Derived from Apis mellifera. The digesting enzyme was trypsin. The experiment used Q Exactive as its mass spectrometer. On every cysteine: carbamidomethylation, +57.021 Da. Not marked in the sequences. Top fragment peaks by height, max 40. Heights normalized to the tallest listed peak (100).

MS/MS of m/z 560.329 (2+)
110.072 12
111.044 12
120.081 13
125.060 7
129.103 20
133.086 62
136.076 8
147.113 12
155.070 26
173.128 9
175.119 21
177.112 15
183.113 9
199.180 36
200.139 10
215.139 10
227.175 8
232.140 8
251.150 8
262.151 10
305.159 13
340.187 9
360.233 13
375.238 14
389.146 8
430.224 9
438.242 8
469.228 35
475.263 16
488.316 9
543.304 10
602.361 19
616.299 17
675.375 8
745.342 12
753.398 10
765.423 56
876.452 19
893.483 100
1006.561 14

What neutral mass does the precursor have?
1118.643 Da, the result of (m/z minus 1.00728) times 2.

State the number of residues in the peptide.
9 amino acid residues.

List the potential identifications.
IIQYNIISR
Chance of being right: 0.99

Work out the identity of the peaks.
136.08: imm(Y), 175.12: y1, 199.18: a2, 227.18: b2, 262.15: y2, 375.24: y3, 438.24: y7-H2O²⁺, 488.32: y4, 602.36: y5, 765.42: y6, 876.45: y7-NH3, 893.48: y7, 1006.56: y8